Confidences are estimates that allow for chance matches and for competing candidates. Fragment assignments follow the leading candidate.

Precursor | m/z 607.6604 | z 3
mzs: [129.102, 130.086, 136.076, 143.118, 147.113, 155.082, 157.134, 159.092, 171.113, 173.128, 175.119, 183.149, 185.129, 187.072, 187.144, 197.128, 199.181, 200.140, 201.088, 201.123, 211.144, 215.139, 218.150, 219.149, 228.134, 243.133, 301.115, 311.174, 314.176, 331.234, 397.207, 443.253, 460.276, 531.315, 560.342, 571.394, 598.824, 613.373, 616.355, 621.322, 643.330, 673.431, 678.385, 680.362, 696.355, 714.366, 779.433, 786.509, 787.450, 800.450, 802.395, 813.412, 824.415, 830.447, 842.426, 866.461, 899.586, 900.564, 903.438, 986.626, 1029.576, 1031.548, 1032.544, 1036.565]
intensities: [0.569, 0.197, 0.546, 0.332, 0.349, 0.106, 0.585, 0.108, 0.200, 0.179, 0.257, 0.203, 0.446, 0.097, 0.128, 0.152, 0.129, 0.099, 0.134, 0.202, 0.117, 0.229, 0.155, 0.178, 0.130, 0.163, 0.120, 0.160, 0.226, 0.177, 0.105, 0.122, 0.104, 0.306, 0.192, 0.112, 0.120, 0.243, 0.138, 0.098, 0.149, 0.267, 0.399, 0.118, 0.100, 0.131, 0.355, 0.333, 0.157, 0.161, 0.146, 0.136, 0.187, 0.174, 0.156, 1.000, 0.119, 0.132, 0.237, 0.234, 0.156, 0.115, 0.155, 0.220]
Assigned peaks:
147.113: y1 +K
218.150: y2 +A
331.234: y3 +L
460.276: y4 +E
531.315: y5 +A
678.385: y6 +F
779.433: y7 +T
866.461: y8 +S
1036.565: y10 +GI
185.129: b2 +IA
643.330: b6
714.366: b7 +A
842.426: b9 +AG
129.102: y1-H2O
130.086: y1-NH3
200.140: y2-H2O
201.123: y2-NH3
443.253: y4-NH3
397.207: b4-H2O
696.355: b7-H2O
824.415: b9-H2O
157.134: a2
143.118: internal-GI-CO
171.113: internal-GI
187.072: internal-N[Deamidated]A
187.144: internal-TL-CO
197.128: internal-TL-H2O
201.088: internal-AE
215.139: internal-TL
243.133: internal-EL
Proposed sequence: IAETLN[Deamidated]AAGISTFAELAK [high, 98%]
Modifications: deamidation on N6 | Monoisotopic mass: 1819.9567 Da

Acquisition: organism=Maribacter sp. MAR_2009_72. Sample details: strain: MAR_2009_72 (DSM 29384); material: cells; medium: HaHa_100V with 0.3 g/L casamino acids; treatment: galactose; dose: 2 g/L; time: harvest at OD600 0.25. The enzyme used for digestion was trypsin. Instrument: Q Exactive HF (fragmentation by HCD).